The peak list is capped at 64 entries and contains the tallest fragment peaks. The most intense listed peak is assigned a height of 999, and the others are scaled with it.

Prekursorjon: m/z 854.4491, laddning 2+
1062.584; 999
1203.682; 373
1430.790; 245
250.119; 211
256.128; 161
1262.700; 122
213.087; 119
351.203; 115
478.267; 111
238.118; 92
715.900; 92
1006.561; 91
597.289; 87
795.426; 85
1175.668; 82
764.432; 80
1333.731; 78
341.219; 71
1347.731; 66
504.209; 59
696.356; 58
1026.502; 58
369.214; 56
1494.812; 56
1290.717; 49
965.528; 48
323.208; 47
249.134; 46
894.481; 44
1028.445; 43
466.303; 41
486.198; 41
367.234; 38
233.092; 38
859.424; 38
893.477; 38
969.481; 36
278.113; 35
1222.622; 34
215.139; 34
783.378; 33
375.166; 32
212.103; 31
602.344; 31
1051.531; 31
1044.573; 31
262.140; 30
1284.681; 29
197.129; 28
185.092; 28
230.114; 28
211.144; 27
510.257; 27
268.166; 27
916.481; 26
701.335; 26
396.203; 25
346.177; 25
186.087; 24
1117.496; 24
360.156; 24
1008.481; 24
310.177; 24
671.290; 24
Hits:
- NYPASLPGIVVSTFDK | near certain, 99%
PTMs: none
Precursor error: -2.5 ppm
Intensity explained: 55%
Backbone bonds with an ion: 11 of 15
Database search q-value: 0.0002
Organism: Saccharomyces cerevisiae
Observed mass: 1706.884 Da
Stretches of unproven order: N1-Y2, G8-I9, T13-F14, D15-K16
What each peak is:
211.144  internal LP
238.118  internal PAS-H2O
250.119  a(2)
256.128  internal PAS
262.140  y(2)
268.166  internal LPG
278.113  b(2)
367.234  internal PGIV
369.214  internal PASL
375.166  b(3)
466.303  internal PGIVV
510.257  y(4)
597.289  y(5)
696.356  y(6)
715.900  y(14)^2
795.426  y(7)
965.528  y(9)
1044.573  y(10)-H2O
1062.584  y(10)
1175.668  y(11)
1262.700  y(12)
1333.731  y(13)
1430.790  y(14)

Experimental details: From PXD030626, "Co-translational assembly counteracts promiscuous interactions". Source organism: Saccharomyces cerevisiae. Sample details: material: affinity pull-down eluate. For digestion, trypsin was used. Analysis was carried out on Orbitrap Fusion Lumos. Note that fragments of known charge are reported as if singly charged.